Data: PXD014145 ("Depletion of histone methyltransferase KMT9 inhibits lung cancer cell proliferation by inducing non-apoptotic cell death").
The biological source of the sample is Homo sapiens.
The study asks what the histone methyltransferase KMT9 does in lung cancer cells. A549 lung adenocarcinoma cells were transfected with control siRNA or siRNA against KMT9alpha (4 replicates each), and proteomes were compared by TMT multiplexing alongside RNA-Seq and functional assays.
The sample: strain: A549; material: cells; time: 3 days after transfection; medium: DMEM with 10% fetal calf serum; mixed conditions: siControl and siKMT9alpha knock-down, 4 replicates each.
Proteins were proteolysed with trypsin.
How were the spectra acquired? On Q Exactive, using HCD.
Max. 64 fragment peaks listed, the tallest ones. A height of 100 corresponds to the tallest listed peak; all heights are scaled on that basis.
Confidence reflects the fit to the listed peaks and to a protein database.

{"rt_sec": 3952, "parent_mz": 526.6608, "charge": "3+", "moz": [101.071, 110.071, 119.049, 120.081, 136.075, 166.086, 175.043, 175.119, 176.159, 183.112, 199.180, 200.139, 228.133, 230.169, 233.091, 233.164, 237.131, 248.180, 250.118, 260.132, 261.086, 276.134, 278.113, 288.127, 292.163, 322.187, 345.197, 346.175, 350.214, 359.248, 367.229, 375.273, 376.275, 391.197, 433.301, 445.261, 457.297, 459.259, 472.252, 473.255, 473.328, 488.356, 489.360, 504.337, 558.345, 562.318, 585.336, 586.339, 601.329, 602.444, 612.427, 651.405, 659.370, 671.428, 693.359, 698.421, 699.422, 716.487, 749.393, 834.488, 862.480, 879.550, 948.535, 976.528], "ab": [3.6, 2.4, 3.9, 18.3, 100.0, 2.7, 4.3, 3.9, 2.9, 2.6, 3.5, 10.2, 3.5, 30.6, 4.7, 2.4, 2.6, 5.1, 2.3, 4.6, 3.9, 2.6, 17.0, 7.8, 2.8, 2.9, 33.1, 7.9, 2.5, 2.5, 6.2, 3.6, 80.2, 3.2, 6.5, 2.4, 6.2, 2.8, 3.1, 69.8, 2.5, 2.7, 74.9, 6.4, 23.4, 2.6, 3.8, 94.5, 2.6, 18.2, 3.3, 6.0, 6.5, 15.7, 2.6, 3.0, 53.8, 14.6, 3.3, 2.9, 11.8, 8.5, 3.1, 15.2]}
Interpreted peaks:
mz,ion
101.071,Q immonium
136.075,Y immonium
200.139,internal NL-CO
228.133,internal NL
230.169,cleaved tag
250.118,internal YN-CO
278.113,internal YN
345.197,b1
359.248,y1-NH3
376.275,y1
391.197,internal IYN
445.261,a2
473.255,b2
489.360,y2
558.345,a3
586.339,b3
602.444,y3
671.428,a4
699.422,b4
716.487,y4
834.488,a5
862.480,b5
879.550,y5
948.535,a6
976.528,b6
Rank 1: [+229.1629]-DQLIYNLLK[+229.1629] - confident
PTMs: a TMT 6/10/11-plex tag on the N-terminus and a TMT 6/10/11-plex tag on K9
Chemical formula: C68[13C]8H126N14[15N]2O19
Monoisotopic mass: 1576.9594 Da
Precursor error: +0.7 ppm
Backbone bonds with an ion: 8 of 8
Protein match: L-lactate dehydrogenase A chain (LDHA, P00338)
Residues: 6-14
Species: Homo sapiens
Residues whose order the peaks leave open: none